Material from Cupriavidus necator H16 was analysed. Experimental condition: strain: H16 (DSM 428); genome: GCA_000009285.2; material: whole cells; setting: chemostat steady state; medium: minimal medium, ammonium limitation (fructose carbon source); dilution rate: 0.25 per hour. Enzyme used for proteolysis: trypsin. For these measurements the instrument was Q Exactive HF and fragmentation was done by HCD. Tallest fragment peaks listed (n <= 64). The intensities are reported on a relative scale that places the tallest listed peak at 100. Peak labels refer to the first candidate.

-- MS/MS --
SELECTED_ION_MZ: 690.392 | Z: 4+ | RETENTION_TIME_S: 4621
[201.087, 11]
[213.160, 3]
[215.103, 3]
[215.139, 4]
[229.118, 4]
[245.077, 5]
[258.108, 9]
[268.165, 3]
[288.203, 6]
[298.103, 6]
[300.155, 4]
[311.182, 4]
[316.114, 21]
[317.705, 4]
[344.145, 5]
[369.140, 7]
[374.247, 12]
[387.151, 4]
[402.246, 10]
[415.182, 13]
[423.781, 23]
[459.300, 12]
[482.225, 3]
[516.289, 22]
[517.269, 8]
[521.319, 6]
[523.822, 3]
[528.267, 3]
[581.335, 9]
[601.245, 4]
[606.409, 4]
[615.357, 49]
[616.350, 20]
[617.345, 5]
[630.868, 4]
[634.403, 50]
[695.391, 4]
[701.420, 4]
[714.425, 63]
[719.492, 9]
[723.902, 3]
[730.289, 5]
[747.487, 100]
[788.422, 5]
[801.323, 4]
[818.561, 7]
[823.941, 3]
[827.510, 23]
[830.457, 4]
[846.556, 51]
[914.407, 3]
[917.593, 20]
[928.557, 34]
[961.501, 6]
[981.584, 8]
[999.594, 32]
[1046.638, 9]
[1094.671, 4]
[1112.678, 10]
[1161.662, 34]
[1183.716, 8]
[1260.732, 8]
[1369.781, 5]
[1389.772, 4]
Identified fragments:
| m/z | ion |
|---|---|
| 747.487 | b7 |
| 714.425 | y6 |
| 846.556 | b8 |
| 634.403 | b6 |
| 615.357 | y5 |
| 928.557 | y8 |
| 1161.662 | b11 |
| 999.594 | y9 |
| 423.781 | b8(2+) |
| 827.510 | y7 |
| 516.289 | y4 |
| 316.114 | AED internal |
| 917.593 | b9 |
| 415.182 | VAED internal |
| 459.300 | b9(2+) |
| 374.247 | b7(2+) |
| 201.087 | AE internal |
| 402.246 | y3 |
| 1112.678 | y10 |
| 719.492 | a7 |
| 581.335 | b11(2+) |
| 258.108 | GEA internal |
| 1046.638 | b10 |
| 1183.716 | y11 |
| 981.584 | y9-H2O |
| 1260.732 | b12 |
| 818.561 | a8 |
| 298.103 | AED-H2O internal |
| 521.319 | b5 |
| 288.203 | y2 |
| 344.145 | EDV internal |
| 245.077 | ED internal |
| 1369.781 | y13 |
| 788.422 | b15(2+) |
| 387.151 | EGEA internal |
| 630.868 | b12(2+) |
| 317.705 | b6(2+) |
| 311.182 | b3 |
| 606.409 | a6 |
| 1094.671 | y10-H2O |
| 1389.772 | b13 |
| 695.391 | b13(2+) |
| 229.118 | VE internal |
| 215.139 | TL internal |
| 300.155 | VAE internal |
| 723.902 | b14(2+) |
| 215.103 | DV internal |
| 523.822 | b10(2+) |
| 823.941 | b16(2+) |
| 213.160 | IV internal |
Leading candidate: (+26.02)-AGRPLLIVAEDVEGEALATLVVNNIR
Chance of being right: 0.65
Observed mass: 2757.539 Da